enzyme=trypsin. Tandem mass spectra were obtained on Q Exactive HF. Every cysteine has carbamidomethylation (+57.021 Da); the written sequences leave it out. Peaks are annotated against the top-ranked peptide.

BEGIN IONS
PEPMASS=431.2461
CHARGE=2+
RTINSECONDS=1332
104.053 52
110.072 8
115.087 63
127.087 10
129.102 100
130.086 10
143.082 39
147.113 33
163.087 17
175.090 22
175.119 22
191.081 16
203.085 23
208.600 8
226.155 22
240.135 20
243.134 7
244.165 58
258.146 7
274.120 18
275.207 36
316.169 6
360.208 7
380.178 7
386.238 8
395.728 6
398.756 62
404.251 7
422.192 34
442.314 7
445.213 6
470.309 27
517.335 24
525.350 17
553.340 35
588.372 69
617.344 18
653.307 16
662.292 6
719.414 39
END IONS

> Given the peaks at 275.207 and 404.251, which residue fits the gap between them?
The gap comes to 129.044. The residue that fits is glutamate (E), residue mass 129.043.

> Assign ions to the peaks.
y1 at 147.11; y2 at 275.21; y3 at 404.25; y4 at 517.34; y5 at 588.37; y6 at 719.41; y6 2+ at 360.21; y7 2+ at 395.73; b2 at 143.08; b3 at 274.12; y1-H2O at 129.10; y1-NH3 at 130.09; y3-H2O at 386.24; a2 at 115.09; internal AM-CO at 175.09; internal AM at 203.09; internal EK-H2O at 240.14; internal LE at 243.13; internal EK at 258.15; internal MAL at 316.17; internal MALE at 445.21; imm. M at 104.05

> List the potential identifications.
AAMALEKK
Estimated confidence: 99%

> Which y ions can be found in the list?
y1, y2, y3, y4, y5, y6 and y7.

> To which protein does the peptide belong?
Ferritin light chain (FTL, P02792), residues 99 to 106.

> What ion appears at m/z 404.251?
m/z 404.251 is assigned as y3, that is, the last 3 residues (EKK), charge 1+.

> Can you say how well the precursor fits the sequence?
The m/z should be 431.2468 in theory, so the error is -1.5 ppm.